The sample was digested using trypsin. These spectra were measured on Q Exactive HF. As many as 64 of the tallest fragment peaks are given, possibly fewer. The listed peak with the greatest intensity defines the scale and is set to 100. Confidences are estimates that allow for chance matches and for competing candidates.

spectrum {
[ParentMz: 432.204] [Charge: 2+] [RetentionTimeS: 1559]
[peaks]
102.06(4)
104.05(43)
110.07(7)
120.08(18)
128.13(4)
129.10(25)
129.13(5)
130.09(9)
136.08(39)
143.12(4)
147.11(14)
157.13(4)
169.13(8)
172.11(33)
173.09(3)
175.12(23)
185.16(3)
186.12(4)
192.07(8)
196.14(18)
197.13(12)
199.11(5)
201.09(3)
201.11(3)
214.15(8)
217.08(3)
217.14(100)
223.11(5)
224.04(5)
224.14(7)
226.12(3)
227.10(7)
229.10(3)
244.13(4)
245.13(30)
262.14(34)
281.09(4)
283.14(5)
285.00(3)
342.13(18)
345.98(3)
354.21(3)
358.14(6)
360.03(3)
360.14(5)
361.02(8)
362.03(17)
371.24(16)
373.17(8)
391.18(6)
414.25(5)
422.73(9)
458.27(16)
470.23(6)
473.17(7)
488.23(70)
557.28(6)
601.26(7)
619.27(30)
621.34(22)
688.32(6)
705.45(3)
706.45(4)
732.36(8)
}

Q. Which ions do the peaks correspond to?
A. 147.11 y1; 262.14 y2; 391.18 y3; 488.23 y4; 619.27 y5; 732.36 y6; 245.13 b2; 129.10 y1-18; 130.09 y1-17; 244.13 y2-18; 373.17 y3-18; 601.26 y5-18; 217.14 a2; 199.11 internal PE-28; 201.11 internal MP-28; 227.10 internal PE; 229.10 internal MP; 342.13 internal PED; 358.14 internal MPE; 473.17 internal MPED; 102.06 Imm-E; 104.05 Imm-M

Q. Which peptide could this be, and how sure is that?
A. MLMPEDK
Estimated probability: 99%
Other contenders: n/a